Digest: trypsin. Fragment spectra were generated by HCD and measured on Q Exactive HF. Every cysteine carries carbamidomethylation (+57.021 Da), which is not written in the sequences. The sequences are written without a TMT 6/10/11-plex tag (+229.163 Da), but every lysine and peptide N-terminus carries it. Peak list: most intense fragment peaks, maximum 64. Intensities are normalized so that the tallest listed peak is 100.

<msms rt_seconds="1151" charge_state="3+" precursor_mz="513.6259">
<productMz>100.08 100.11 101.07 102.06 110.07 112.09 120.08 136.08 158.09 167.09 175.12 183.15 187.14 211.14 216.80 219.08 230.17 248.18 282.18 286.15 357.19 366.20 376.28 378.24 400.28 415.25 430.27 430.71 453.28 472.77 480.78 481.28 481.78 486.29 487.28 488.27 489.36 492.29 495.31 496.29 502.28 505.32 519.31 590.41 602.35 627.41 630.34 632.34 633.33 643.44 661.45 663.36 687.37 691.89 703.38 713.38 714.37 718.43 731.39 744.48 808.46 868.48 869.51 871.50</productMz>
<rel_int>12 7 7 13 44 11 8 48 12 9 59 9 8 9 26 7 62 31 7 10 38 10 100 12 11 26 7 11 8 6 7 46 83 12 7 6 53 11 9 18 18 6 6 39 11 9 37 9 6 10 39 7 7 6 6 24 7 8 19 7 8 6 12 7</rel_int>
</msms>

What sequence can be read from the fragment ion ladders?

A neutral mass of 1537.856 Da follows from the precursor at m/z 513.6259 with charge 3+.

y series, reading in from the C-terminus, initial value water plus a proton (19.018):
y1 376.28: +357.26 = K(+229.16)
y2 489.36: +113.08 = L/I
y3 590.41: +101.05 = T
y4 661.45: +71.04 = A
Gap between the last y ion and the whole peptide (MH+): 877.41 = an unread stretch

The b series goes from the N-terminus, and its starting value is a proton (1.007):
b2 415.25: +414.24 = a mass that would fit A + N, or G + Q, after taking off the terminal +229.16
b3 502.28: +87.03 = S
b4 630.34: +128.06 = Q
b5 731.39: +101.05 = T

b 731.39 plus y 661.45 differs from the neutral mass plus two protons by 147.03 = M(+15.99)

What the steps support is {414.24}SQTM[+15.9949]ATLK; they leave the rest open. Leu and Ile weigh the same, so both are written L.

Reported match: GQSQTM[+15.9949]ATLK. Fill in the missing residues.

414.24 Da is [+229.1629]-GQ, whose residues add up to 414.243.
The peptide's calculated mass is 1537.854 Da.

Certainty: 99%
Ion assignments: 101.07 -> imm(Q) | 230.17 -> cleaved tag | 376.28 -> y1 | 415.25 -> b2 | 489.36 -> y2 | 492.29 -> precursor-CH4SO³⁺ | 502.28 -> b3 | 590.41 -> y3 | 602.35 -> a4 | 630.34 -> b4 | 643.44 -> y4-H2O | 661.45 -> y4 | 713.38 -> b5-H2O | 731.39 -> b5 | 744.48 -> y5-CH4SO